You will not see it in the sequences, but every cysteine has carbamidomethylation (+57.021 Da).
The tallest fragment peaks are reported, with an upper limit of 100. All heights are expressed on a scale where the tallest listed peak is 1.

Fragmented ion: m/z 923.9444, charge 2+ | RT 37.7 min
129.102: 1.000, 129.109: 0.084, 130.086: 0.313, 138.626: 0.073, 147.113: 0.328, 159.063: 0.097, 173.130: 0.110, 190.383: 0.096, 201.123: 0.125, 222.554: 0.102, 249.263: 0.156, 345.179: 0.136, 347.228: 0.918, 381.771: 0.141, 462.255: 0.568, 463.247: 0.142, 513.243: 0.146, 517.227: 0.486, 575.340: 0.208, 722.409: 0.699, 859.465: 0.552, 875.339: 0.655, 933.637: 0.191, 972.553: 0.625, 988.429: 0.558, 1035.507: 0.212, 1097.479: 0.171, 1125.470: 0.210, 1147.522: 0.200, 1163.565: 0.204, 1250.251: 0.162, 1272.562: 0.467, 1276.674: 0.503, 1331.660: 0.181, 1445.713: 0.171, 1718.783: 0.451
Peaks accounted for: {"y(1) +K": 147.113, "y(3) +TV": 347.228, "y(4) +D": 462.255, "y(5) +L": 575.340, "y(6) +F": 722.409, "y(7) +H": 859.465, "y(8) +L": 972.553, "y(12)": 1445.713, "y(15) +SEG": 1718.783, "b(3) +KSE": 345.179, "b(5) +GD": 517.227, "b(8) +NED": 875.339, "b(9) +L": 988.429, "b(10) +H": 1125.470, "b(11) +F": 1272.562, "y(1)-H2O": 129.102, "y(1)-NH3": 130.086, "TV-CO internal": 173.130, "TV internal": 201.123, "DLHF internal": 513.243}
Interpretation: KSEGDNEDLHFLDTVK
How sure: high
Other possibilities: nothing close
Modifications: none
Elemental formula: C79H123N21O30
Calculated monoisotopic mass: 1845.8745 Da
Error: -0.1 ppm
Bond coverage: 11 of 15
Organism: Helicobacter pylori
Observed mass: 1845.874 Da
Order not shown by the fragments: S2-E3, N6-D8, T14-V15

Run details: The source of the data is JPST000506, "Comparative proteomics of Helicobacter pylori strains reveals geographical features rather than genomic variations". The sample: organism: Helicobacter pylori. Proteolysis was carried out with trypsin.